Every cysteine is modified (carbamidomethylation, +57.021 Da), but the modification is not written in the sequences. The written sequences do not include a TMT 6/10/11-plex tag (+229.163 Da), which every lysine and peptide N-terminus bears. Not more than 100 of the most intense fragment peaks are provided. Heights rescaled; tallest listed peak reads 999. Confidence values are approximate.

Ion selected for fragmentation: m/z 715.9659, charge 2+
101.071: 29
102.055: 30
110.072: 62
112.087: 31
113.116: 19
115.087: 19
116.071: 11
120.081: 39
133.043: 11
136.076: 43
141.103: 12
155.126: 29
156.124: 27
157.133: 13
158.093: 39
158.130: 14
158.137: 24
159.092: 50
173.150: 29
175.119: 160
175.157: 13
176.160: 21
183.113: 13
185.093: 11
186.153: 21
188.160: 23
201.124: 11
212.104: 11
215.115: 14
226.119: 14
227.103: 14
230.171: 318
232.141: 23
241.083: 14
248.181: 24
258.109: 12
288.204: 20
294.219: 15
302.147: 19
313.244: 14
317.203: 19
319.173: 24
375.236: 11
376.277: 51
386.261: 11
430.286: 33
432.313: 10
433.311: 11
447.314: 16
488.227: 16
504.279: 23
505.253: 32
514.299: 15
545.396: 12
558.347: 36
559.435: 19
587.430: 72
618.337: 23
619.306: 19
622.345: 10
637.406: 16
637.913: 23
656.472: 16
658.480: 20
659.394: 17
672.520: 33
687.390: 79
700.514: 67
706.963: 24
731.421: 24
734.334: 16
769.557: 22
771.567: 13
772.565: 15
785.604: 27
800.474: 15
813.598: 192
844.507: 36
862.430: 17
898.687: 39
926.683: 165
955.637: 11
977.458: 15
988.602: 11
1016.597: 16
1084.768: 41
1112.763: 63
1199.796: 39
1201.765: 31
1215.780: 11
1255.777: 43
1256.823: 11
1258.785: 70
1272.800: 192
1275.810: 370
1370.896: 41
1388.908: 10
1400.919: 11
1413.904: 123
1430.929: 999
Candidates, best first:
1. KILIWSGR, high
Formula: C62[13C]8H117N15[15N]2O14; Theoretical neutral mass: 1429.9175 Da; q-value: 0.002; Source protein: Protein FAM162A (FAM162A, Q96A26); Position in protein: 69-76; Protein's organism: Homo sapiens; Observed mass: 1429.917 Da
Assigned peaks:
175.12,y1
232.14,y2
319.17,y3
505.25,y4
618.34,y5
731.42,y6
844.51,y7
587.43,b1
700.51,b2
813.60,b3
926.68,b4
1112.76,b5
1199.80,b6
1256.82,b7
158.09,y1-NH3
215.12,y2-NH3
302.15,y3-NH3
488.23,y4-NH3
559.44,a1
672.52,a2
785.60,a3
898.69,a4
1084.77,a5
706.96,p-H2O^2
1430.93,p
112.09,Imm-R-NH3
159.09,Imm-W
230.17,cleaved tag

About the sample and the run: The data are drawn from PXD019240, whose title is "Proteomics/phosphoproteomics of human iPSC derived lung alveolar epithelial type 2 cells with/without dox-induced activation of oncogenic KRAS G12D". The biological source of the sample is Homo sapiens. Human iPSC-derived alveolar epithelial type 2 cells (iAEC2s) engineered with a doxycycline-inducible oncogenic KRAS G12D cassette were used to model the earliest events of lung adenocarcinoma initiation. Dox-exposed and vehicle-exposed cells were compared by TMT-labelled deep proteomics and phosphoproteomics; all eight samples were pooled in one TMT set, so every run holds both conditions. Cleaved with trypsin. Run on Q Exactive HF-X. Charge deconvolution was applied to those fragments whose charge was readable.